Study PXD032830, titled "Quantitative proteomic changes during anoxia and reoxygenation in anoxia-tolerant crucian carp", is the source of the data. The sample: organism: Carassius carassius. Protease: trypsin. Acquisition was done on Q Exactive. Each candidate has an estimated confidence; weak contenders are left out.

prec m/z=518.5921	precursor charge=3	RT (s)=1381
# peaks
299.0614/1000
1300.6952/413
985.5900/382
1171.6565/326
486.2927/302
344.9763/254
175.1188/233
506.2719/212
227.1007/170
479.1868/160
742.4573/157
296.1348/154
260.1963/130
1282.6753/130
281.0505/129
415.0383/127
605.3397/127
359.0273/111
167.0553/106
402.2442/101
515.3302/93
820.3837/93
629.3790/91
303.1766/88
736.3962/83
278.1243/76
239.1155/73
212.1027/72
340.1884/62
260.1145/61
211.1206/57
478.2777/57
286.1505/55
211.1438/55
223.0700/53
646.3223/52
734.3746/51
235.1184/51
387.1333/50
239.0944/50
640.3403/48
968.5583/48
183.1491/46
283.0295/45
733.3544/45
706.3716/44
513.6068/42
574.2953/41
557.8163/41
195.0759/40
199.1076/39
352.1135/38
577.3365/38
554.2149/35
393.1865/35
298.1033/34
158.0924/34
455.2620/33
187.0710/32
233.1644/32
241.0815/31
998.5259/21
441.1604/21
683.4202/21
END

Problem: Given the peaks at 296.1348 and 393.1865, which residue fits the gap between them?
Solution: The spacing comes out at 97.0517. That corresponds to proline (P), residue mass 97.0528.

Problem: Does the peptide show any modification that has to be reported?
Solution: The answer is yes: carbamidomethylation on C10.

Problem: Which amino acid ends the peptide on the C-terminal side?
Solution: Lysine, symbol K.

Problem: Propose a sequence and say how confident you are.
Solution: ASHPLVESSC(+57.02)PEIK
Chance of being right: 99%

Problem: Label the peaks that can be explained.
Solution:
y2 +IK 260.1963
y4 +PE 486.2927
y5 +C(+57.02) 646.3223
y6 +S 733.3544
y7 +S 820.3837
b3 +ASH 296.1348
b4 +P 393.1865
b5 +L 506.2719
b6 +V 605.3397
b6^2 303.1766
b3-H2O 278.1243
a5 478.2777

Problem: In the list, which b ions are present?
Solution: b3, b4, b5 and b6.

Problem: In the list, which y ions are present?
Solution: y2, y4, y5, y6 and y7.

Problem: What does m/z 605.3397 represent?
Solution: m/z 605.3397 is b6: the first 6 residues (ASHPLV), charge 1+.